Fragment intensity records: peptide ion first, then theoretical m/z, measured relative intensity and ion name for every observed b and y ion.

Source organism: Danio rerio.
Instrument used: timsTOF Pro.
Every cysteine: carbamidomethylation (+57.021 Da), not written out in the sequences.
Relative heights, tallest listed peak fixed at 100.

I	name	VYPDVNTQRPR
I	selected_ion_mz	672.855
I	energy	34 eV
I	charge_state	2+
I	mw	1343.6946
ProductMz     Abund       Ion
=============================
  272.172       100        y2
  428.273        65        y3
  475.219        45        b4
  556.331        84        y4
  657.379        67        y5
  771.422        53        y6
  870.490        88        y7
  985.517        43        y8
 1073.537        18        b9
 1082.570        92        y9

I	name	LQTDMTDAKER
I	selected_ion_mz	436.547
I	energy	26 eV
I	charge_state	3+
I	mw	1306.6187
ProductMz     Abund       Ion
=============================
  242.150        44        b2
  304.162        58        y2
  360.188        64      y6++
  425.708        40      y7++
  432.257        64        y3
  458.225        32        b4
  483.221        45      y8++
  503.294       100        y4
  533.745        35      y9++
  589.265        75        b5
  618.321        33        y5
  719.368         9        y6
  850.409        35        y7
  965.436        10        y8
 1066.483        34        y9

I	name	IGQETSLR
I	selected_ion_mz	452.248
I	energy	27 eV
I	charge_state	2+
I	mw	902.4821
ProductMz     Abund       Ion
=============================
  288.203        14        y2
  299.171        23        b3
  375.235        75        y3
  428.214         7        b4
  476.283       100        y4
  605.325        85        y5
  729.378         5        b7
  733.384        32        y6
  790.405        70        y7